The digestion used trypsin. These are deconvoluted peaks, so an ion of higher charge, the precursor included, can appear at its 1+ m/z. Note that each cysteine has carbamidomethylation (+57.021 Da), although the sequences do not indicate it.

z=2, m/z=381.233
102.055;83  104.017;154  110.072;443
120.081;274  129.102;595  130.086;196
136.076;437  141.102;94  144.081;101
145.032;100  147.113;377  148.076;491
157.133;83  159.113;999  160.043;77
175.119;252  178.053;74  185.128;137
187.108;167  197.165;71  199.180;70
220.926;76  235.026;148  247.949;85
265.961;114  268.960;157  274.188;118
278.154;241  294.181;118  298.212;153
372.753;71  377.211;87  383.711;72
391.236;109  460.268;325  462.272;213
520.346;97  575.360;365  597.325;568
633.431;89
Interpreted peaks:
| m/z | ion |
|---|---|
| 147.113 | y1+ |
| 278.154 | y2+ |
| 391.236 | y3+ |
| 462.272 | y4+ |
| 575.360 | y5+ |
| 187.108 | b2+ |
| 129.102 | y1-H2O+ |
| 130.086 | y1-NH3+ |
| 159.113 | a2+ |
| 298.212 | int. IAI |
Peptide call: SVIAIMK - 0.98
Mods: none
Chemical formula: C34H64N8O9S
Explained intensity: 40%
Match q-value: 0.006
Measured neutral mass: 760.451 Da
Order not fixed by the main ion series: S1-V2